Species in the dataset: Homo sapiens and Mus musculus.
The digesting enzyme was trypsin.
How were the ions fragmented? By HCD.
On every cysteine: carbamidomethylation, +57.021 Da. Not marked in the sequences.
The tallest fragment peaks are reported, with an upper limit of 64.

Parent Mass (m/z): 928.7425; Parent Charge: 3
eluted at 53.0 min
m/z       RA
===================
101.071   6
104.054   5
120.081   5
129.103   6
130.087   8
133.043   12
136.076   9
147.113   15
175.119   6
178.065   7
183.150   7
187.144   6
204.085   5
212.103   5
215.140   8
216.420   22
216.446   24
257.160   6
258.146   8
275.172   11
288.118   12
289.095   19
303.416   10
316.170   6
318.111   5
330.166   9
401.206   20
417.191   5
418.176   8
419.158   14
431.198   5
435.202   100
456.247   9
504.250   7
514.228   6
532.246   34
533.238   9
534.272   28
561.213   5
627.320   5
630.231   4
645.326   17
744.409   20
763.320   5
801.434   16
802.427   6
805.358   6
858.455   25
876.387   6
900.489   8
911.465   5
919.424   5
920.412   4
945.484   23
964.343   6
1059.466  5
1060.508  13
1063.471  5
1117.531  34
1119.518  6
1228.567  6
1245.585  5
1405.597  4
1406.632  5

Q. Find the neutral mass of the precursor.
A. 2783.206 Da; that is (m/z − 1.00728) times 3.

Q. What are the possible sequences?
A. ITDAMICAGGSGASSCQGDSGGPLVCQK
Conf.: confident, 99%

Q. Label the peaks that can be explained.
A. Imm-Q 101.071 | Imm-M 104.054 | y1-H2O 129.103 | y1-NH3 130.087 | Imm-C(cam) 133.043 | y1 147.113 | a2 187.144 | int. GGP 212.103 | b2 215.140 | y2-H2O 257.160 | y2-NH3 258.146 | y2 275.172 | int. TDA 288.118 | int. CQ 289.095 | int. AMI 316.170 | int. DAM 318.111 | b3 330.166 | b4 401.206 | y3-H2O 417.191 | y3-NH3 418.176 | int. TDAM 419.158 | int. DAMI 431.198 | y3 435.202 | a5 504.250 | b5-H2O 514.228 | b5 532.246 | y4 534.272 | b6-H2O 627.320 | b6 645.326 | y6 744.409 | y7 801.434 | b7 805.358 | y8 858.455 | b8 876.387 | y9 945.484 | b11-H2O 1059.466 | y10 1060.508 | y11 1117.531 | y12-NH3 1228.567 | y12 1245.585

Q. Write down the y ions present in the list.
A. y1, y2, y3, y4, y6, y7, y8, y9, y10, y11 and y12.

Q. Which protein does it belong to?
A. Chymopasin (Ctrl, Q9ER05, Mus musculus), residues 195 to 222.

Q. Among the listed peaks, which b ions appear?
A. b2, b3, b4, b5, b6, b7 and b8.